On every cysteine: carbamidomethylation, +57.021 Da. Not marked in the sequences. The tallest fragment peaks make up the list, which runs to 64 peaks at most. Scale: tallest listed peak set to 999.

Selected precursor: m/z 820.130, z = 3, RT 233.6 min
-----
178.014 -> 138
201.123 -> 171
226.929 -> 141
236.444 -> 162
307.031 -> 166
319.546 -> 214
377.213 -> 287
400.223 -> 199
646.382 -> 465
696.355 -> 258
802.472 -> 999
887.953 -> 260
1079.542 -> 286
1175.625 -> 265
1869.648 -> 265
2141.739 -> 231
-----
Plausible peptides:
#1 VMAGSAILGSVILAMIEGVGLVTTR (0.60)
Matched peaks: 377.213 = y3, 646.382 = y6, 802.472 = y8, 1175.625 = y11, 201.123 = VT internal

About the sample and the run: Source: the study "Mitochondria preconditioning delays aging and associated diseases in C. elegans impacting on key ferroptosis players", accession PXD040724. Sample: Caenorhabditis elegans. The study asks whether mild iron depletion, through frataxin silencing or the iron chelator bipyridine, protects C. elegans against hypoxia-, age- and proteotoxicity-induced neuromuscular decline, possibly by counteracting ferroptosis. Proteomics of worm lysates was used to examine the mechanism. Experimental condition: material: whole worms; extract: tryptic digest of worm lysate. Protein cleavage by trypsin. The instrument was Q Exactive.